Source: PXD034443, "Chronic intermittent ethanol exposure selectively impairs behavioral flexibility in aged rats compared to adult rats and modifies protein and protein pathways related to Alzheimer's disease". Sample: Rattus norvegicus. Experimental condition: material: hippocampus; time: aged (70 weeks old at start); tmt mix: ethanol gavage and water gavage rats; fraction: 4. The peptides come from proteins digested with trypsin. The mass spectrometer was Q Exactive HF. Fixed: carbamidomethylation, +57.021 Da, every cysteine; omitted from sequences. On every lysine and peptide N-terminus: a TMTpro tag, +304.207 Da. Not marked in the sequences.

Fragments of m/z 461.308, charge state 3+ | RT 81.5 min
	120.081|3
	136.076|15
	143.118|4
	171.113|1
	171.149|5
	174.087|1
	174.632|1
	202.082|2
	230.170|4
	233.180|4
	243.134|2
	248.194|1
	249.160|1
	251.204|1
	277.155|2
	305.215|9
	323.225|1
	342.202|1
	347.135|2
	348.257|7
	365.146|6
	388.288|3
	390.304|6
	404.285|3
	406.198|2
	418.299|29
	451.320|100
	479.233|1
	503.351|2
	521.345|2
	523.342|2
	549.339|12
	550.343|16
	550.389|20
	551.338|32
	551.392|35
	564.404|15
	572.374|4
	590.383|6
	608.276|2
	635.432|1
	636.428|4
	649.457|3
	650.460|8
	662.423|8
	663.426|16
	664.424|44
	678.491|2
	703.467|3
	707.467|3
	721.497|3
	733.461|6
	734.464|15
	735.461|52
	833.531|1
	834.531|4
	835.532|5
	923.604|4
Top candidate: LMLAVVK (confidence 99%)
Calculated monoisotopic mass: 1380.9024 Da
Share of listed intensity explained: 36%
Bond coverage: 6 of 6
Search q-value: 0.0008
Neutral mass: 1380.902 Da
Fragment annotation: 451.32: y1; 550.39: y2; 649.46: y3; 418.30: b1; 549.34: b2; 662.42: b3; 733.46: b4; 703.47: y4-NH3; 390.30: a1; 521.35: a2; 305.22: intact tag